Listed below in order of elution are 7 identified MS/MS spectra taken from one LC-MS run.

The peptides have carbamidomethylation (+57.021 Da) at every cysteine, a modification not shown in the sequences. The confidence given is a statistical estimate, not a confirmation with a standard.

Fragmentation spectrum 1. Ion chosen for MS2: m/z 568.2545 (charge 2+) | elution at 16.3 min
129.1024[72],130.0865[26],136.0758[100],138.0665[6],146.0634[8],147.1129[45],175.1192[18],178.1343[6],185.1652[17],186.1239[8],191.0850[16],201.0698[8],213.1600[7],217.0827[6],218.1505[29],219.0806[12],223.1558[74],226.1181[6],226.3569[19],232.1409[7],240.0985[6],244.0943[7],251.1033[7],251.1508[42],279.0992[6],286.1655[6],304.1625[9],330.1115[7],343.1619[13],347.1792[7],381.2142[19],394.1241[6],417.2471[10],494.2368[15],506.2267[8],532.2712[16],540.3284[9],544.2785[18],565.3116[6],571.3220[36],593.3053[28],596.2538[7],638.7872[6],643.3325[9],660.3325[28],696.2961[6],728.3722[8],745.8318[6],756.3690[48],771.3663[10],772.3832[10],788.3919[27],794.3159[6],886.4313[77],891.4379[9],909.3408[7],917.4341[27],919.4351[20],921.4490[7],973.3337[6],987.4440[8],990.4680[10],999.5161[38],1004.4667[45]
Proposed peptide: MSEQQDLER - confident, 99%
Error: -2.7 ppm
Fragment assignments: y1 175.1192, a2 191.0850, b2-H2O 201.0698, b2 219.0806, y2 304.1625, b3-H2O 330.1115, y3 417.2471, y4 532.2712, y5 660.3325, y6-NH3 771.3663, y6 788.3919, y7 917.4341, y8-NH3 987.4440, y8 1004.4667
Probably mixed in: HINEVYYAK, 2+, precursor 568.79. Ions: y1 147.1129, y2 218.1505, b2 251.1508, y3 381.2142, b4 494.2368, y4 544.2785, b5 593.3053, b6 756.3690, y7 886.4313, b7 919.4351, b8 990.4680, y8 999.5161

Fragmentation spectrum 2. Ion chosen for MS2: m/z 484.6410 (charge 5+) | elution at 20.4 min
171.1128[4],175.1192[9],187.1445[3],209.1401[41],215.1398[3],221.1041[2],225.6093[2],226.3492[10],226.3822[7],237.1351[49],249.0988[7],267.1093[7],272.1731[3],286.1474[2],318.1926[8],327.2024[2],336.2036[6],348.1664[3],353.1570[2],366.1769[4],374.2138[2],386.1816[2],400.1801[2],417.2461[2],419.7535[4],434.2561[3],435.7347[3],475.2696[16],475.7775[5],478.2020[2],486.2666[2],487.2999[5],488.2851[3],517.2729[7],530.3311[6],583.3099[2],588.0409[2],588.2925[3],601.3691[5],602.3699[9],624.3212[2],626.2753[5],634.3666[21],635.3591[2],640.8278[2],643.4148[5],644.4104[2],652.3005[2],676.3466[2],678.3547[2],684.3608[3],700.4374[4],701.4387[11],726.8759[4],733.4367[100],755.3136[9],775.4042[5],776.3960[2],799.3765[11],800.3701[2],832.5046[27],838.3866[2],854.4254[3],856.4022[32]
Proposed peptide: APGHGEPSHPPGGSGTESHILLER - probable, 90%
Error: +0.4 ppm
Fragment assignments: y1 175.1192, y3 417.2461, y7++ 434.2561, y15+++ 517.2729, y4 530.3311, y18+++ 624.3212, y12-H2O++ 640.8278, y5 643.4148, y13++ 678.3547, y14++ 726.8759, y15++ 775.4042
Probably mixed in: HVVFIAQR, 2+, precursor 485.29. Ions: b2 237.1351, b3 336.2036, y3 374.2138, y4 487.2999, y5 634.3666, y6 733.4367, y7 832.5046

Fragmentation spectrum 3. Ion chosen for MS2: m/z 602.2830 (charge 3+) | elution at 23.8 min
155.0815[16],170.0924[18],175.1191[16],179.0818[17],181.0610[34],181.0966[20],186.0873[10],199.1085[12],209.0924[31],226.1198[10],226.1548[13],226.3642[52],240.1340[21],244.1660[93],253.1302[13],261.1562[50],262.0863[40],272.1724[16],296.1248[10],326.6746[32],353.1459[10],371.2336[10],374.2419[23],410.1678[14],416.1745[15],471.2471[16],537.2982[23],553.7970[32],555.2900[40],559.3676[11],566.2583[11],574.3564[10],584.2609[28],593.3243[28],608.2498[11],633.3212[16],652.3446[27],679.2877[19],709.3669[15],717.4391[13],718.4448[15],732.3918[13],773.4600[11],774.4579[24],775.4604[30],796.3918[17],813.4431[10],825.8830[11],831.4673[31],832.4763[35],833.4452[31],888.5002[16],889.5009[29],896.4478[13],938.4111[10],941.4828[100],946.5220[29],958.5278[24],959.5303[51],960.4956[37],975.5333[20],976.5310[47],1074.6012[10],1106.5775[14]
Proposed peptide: GPPPTTEEEASGPPGEPR - probable, 90%
Error: -0.2 ppm
Fragment assignments: b2 155.0815, y1 175.1191, y2 272.1724, y6++ 326.6746, y5 555.2900, y6 652.3446, y7 709.3669, y8 796.3918, y16++ 825.8830, b9 938.4111

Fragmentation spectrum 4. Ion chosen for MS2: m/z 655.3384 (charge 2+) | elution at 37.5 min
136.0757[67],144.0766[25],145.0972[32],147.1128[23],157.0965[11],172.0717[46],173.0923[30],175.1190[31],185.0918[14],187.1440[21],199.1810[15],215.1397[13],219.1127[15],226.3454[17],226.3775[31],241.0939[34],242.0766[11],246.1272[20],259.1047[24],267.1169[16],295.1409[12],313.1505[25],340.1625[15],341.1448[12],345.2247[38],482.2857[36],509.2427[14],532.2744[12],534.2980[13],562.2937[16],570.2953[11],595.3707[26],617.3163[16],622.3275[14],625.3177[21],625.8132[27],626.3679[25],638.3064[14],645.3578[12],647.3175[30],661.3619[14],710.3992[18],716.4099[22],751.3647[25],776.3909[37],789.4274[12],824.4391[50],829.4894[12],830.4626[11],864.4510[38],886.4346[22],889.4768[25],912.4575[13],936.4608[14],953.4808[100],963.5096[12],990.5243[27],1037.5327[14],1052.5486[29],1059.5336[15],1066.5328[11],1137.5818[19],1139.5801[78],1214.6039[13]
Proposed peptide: TASSVIELTCTK - probable, 90%
Error: +2.1 ppm
Fragment assignments: a2 145.0972, y1 147.1128, b2 173.0923, y4 509.2427, y5 622.3275, y6 751.3647, y7 864.4510, y8 963.5096, y10 1137.5818

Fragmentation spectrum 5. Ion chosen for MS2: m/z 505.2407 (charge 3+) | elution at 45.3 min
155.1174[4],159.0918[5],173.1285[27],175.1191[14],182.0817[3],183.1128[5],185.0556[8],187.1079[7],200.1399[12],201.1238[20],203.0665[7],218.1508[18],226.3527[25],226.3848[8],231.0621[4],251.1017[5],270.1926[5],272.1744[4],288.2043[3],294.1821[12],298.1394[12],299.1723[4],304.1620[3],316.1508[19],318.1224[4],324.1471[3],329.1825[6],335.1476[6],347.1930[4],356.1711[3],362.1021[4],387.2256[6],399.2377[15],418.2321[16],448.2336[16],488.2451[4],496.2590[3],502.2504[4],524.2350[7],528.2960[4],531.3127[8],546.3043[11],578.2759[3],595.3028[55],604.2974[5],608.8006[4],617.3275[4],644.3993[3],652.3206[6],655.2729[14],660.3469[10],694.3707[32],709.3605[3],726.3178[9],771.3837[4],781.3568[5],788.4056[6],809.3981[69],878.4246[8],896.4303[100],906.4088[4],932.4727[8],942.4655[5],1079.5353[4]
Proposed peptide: RLEFNQAMDDFK - probable, 90%
Error: -1.9 ppm
Fragment assignments: b2 270.1926, y2 294.1821, b3 399.2377, y4 524.2350, b4-H2O 528.2960, b4 546.3043, y5 655.2729, b5 660.3469, y6 726.3178, b6-NH3 771.3837, b6 788.4056
Probably mixed in: ISDVFLCR, 2+, precursor 505.26. Ions: y1 175.1191, b2 201.1238, b3 316.1508, y2 335.1476, y3 448.2336, y4 595.3028, y5 694.3707, y6 809.3981, y7 896.4303

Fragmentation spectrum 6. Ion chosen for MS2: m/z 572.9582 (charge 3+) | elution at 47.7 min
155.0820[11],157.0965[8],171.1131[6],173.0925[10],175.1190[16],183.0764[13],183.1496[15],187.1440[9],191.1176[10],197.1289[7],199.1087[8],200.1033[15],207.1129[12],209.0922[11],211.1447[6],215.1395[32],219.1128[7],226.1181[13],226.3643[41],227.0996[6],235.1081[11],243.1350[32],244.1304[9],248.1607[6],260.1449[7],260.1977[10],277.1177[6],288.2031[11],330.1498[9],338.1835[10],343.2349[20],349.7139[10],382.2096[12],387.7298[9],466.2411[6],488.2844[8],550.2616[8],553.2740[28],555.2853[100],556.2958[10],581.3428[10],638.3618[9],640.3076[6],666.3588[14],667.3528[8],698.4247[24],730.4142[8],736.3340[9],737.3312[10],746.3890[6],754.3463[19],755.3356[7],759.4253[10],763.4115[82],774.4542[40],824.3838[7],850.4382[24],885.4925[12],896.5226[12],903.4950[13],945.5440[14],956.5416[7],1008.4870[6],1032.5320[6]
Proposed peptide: QPAQSQNLSPLSGFSR - confident, 99%
Error: -3.7 ppm
Fragment assignments: y1 175.1190, b2-NH3 209.0922, b2 226.1181, y7++ 382.2096, y4 466.2411, y5 553.2740, b6 640.3076, y6 666.3588, b7-H2O 736.3340, b7-NH3 737.3312, y14++ 746.3890, b7 754.3463, y7 763.4115, y8 850.4382

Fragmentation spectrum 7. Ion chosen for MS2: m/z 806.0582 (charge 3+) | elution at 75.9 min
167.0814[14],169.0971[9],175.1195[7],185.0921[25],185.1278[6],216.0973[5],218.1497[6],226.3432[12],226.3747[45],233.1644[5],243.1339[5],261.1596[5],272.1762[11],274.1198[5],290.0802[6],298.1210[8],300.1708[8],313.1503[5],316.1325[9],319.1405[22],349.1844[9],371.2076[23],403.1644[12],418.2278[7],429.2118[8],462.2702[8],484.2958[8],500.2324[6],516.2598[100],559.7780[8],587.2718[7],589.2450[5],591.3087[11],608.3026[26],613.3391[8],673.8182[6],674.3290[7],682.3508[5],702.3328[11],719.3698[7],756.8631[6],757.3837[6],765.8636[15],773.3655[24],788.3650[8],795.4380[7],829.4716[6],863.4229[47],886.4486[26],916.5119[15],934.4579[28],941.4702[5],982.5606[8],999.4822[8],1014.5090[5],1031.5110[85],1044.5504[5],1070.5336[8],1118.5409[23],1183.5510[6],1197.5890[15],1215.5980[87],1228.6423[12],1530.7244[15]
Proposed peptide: AIWIECLPSMPSPAGSQELSSR - confident, 99%
Error: -1.4 ppm
Fragment assignments: PS-H2O internal 167.0814, PA internal 169.0971, y1 175.1195, PS internal 185.0921, b2 185.1278, SQ internal 216.0973, IE internal 243.1339, IW-CO internal 272.1762, CL internal 274.1198, EC internal 290.0802, PSM-H2O internal 298.1210, IW internal 300.1708, SPAG internal 313.1503, PSM internal 316.1325, y3 349.1844, b3 371.2076, IEC internal 403.1644, WIE internal 429.2118, y4 462.2702, b4 484.2958, y10++ 516.2598, y11++ 559.7780, WIEC internal 589.2450, y5 591.3087, y12++ 608.3026, b5 613.3391, y13++ 673.8182, y6 719.3698, y15-H2O++ 756.8631, y15++ 765.8636, b6 773.3655, y8 863.4229, b7 886.4486, y9 934.4579, y10 1031.5110, b9 1070.5336, y11 1118.5409, y12-H2O 1197.5890, y12 1215.5980, y15 1530.7244

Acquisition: Biological source: Homo sapiens. Experimental condition: strain: MCF7; material: cells; extract: pan-14-3-3 immunoprecipitation. Enzymatic digestion was performed using trypsin. The peptide ions were fragmented by HCD; the mass spectrometer was Orbitrap Exploris 480.